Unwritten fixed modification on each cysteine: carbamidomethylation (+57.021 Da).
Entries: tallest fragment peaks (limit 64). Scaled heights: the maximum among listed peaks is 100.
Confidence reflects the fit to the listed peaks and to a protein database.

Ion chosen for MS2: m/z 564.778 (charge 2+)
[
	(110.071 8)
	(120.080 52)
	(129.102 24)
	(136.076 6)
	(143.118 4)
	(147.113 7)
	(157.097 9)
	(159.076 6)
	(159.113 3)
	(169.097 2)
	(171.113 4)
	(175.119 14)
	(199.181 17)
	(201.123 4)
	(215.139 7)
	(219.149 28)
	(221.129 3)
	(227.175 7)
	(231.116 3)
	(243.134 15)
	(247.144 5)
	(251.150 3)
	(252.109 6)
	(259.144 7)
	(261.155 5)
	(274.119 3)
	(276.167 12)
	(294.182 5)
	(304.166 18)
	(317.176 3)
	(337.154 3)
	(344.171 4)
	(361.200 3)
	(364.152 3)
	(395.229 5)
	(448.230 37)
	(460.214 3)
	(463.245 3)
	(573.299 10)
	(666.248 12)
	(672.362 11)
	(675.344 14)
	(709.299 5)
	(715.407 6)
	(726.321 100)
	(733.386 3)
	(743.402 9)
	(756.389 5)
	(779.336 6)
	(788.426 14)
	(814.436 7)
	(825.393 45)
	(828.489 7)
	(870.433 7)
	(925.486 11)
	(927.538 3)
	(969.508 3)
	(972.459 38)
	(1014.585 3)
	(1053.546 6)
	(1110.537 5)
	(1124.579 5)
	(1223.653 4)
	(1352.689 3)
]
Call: GVFVYDSWR
Match probability: 0.99
Modifications: none
Chemical formula: C54H73N13O14
Theoretical neutral mass: 1127.5400 Da
Matched intensity: 58%
Source protein: Major facilitator superfamily (MFS) profile domain-containing protein (g.5120, A0A1B6H4Q3)
Residues: 278-286
Order not shown by the fragments: G1-V2, Y5-D6
Peak identities:
120.080 → F immonium
129.102 → a2
136.076 → Y immonium
157.097 → b2
175.119 → y1
219.149 → internal VF-CO
247.144 → internal VF
274.119 → internal SW
276.167 → a3
304.166 → b3
344.171 → y2-NH3
361.200 → y2
448.230 → y3
709.299 → y5-NH3
726.321 → y5
825.393 → y6
972.459 → y7

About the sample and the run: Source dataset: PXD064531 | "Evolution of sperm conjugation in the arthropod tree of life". Experimental condition: organism: Cuerna striata; material: spermatostyles (pooled from several males); extract: SDS-PAGE gel slice, in-gel tryptic digest; fraction: gel slice 2. The proteins were cleaved with trypsin. The peptides were measured on Orbitrap Fusion Lumos.